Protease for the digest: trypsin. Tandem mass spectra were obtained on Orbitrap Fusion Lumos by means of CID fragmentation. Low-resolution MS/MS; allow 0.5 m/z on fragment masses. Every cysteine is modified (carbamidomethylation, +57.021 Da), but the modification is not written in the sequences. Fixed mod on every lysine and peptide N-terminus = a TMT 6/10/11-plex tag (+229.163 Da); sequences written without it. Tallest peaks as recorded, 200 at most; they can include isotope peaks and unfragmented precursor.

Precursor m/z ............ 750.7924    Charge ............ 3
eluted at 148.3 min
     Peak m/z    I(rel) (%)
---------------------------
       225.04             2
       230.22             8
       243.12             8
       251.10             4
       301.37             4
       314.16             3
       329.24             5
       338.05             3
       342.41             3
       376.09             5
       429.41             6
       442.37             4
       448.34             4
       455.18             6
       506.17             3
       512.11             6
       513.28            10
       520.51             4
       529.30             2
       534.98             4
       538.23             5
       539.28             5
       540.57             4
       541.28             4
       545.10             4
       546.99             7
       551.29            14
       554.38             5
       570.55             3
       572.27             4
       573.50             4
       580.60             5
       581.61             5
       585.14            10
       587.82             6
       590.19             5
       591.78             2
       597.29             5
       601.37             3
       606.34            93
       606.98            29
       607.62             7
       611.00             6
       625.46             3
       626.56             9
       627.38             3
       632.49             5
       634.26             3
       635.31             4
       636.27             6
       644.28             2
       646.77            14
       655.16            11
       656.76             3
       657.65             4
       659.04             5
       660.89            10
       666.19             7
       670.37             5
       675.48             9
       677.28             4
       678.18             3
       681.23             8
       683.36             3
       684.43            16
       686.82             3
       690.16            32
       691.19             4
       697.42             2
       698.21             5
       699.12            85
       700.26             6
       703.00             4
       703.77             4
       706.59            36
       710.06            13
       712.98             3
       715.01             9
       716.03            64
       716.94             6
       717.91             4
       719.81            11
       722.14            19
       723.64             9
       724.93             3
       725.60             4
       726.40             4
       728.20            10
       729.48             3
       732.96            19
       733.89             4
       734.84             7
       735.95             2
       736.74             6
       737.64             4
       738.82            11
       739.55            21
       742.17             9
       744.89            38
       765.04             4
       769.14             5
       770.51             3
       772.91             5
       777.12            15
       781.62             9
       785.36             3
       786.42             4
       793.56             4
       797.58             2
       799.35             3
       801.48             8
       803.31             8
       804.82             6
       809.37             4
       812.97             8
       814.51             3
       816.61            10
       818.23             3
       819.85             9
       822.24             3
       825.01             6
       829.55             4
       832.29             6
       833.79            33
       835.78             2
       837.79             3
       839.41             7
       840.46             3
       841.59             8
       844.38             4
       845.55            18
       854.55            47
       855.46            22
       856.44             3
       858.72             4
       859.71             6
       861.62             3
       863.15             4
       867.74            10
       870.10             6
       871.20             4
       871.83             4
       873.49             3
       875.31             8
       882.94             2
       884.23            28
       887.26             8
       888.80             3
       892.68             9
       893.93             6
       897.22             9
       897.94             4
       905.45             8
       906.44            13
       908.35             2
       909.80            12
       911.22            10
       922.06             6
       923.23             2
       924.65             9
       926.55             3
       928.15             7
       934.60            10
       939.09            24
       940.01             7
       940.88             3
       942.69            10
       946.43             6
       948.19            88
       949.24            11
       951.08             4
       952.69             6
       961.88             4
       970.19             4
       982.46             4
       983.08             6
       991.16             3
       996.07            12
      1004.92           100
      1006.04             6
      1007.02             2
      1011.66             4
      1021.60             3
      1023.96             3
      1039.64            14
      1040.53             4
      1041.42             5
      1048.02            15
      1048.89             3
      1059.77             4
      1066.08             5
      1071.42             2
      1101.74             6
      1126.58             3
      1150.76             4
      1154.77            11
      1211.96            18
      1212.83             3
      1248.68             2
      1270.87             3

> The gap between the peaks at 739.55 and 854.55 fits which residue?
Difference 115.00, in line with aspartate (D) (residue mass 115.03).

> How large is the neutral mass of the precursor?
Mass (neutral) 2249.355 Da, computed as (m/z − 1.00728) × 3.

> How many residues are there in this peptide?
16 residues long.

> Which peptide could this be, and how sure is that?
VLALLDKPPFLTQLHS
Probability correct: 0.99

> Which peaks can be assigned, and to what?
243.12 (y2), 442.37 (b2), 513.28 (b3), 606.34 (b7^2), 626.56 (b4), 627.38 (b4+i), 655.16 (b8^2), 690.16 (y10-H2O^2), 699.12 (y10^2), 716.03 (b15^3), 739.55 (b5), 744.89 (prec-H2O^3), 777.12 (b10^2), 812.97 (y12^2), 833.79 (b11^2), 845.55 (y7), 854.55 (b6), 855.46 (b6+i), 884.23 (b12^2), 942.69 (y8), 948.19 (b13^2), 1004.92 (b14^2), 1039.64 (y9), 1040.53 (y9+i), 1211.96 (b7), 1212.83 (b7+i)

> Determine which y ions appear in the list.
y2, y7, y8, y9, y10 and y12.

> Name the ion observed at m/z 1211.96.
m/z 1211.96 is labelled b7, which refers to the first 7 residues (VLALLDK), charge 1+.

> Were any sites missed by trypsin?
None.

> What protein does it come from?
Protein kinase C alpha type (PRKCA, P17252), residues 390 to 405.